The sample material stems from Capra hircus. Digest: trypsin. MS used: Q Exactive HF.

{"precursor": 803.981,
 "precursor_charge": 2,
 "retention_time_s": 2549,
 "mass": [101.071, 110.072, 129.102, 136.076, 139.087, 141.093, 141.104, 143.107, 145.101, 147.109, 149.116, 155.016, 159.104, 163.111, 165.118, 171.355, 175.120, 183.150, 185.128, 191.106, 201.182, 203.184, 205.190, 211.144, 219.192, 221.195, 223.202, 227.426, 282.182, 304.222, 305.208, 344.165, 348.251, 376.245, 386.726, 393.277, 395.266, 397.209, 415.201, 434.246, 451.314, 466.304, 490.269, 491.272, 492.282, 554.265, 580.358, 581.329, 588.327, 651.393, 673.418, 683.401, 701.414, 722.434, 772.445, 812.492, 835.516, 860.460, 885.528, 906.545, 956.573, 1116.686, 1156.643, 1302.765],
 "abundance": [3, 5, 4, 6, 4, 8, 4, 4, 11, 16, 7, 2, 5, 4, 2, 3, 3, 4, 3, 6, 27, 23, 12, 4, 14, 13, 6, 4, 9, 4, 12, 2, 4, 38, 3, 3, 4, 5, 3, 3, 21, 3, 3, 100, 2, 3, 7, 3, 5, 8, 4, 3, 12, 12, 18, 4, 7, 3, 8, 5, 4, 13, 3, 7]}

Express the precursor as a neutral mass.
1605.947 Da, which is the difference m/z − 1.00728 multiplied by 2.

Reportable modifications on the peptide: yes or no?
Yes. Present: an iTRAQ 8-plex tag on the N-terminus and an iTRAQ 8-plex tag on K10.

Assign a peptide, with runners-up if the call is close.
[+304.2054]-ADPLALAAEK[+304.2054] (near certain, 99%)

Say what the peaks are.
183.150 internal-PL-28; 185.128 internal-LA; 211.144 internal-PL; 305.208 cleaved tag; 348.251 a1; 376.245 b1; 451.314 y1; 491.272 b2; 580.358 y2; 588.327 b3; 651.393 y3; 673.418 a4; 683.401 b4-18; 701.414 b4; 722.434 y4; 772.445 b5; 835.516 y5; 885.528 b6; 906.545 y6; 956.573 b7; 1116.686 y8; 1156.643 b9

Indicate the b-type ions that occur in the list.
b1, b2, b3, b4, b5, b6, b7 and b9.

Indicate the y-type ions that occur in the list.
y1, y2, y3, y4, y5, y6 and y8.

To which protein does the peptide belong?
10-formyltetrahydrofolate dehydrogenase (ALDH1L2, A0A452FAC4), residues 61 to 70; the same sequence is also encoded elsewhere (other genes: 1).